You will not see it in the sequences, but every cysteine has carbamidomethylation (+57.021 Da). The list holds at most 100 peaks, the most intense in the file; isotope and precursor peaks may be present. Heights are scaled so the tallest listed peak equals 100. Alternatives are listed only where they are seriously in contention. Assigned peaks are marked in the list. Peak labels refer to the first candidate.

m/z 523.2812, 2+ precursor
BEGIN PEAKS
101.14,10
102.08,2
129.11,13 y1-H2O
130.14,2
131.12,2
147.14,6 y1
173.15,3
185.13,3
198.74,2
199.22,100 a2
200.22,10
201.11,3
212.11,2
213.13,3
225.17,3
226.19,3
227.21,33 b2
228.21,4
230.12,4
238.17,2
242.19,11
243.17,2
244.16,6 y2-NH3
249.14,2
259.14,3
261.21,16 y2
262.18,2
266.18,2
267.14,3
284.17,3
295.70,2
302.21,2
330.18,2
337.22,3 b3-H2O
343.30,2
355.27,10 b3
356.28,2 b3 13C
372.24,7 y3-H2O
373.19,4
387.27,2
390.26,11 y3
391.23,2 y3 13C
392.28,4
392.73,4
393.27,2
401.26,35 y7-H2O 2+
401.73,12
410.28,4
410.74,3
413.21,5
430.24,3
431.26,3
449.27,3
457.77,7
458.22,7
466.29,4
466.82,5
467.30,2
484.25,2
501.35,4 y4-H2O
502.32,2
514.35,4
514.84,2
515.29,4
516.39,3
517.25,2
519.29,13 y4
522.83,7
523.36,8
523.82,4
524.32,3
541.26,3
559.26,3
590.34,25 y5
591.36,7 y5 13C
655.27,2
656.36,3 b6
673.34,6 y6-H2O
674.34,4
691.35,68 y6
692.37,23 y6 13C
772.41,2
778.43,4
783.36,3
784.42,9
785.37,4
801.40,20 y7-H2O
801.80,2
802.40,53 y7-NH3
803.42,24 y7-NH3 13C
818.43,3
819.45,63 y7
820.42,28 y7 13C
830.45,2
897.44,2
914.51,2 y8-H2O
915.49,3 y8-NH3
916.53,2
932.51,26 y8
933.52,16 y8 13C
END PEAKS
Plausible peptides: {"ILQTAEENK": 0.99}
Modified residues: none; Monoisotopic mass: 1044.5451 Da; Precursor error: +2.6 ppm; From protein: Transcription initiation factor IIB (tfb, A9A391); Protein positions: 239-247; Organism: Nitrosopumilus maritimus; Neutral mass: 1044.548 Da

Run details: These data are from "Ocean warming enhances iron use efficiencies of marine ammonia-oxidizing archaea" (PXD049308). The sample under study is from Nitrosopumilus maritimus SCM1. Protein cleavage by trypsin. Analysis was carried out on Orbitrap Fusion. Fragments were measured at unit resolution, so match them within 0.5 m/z.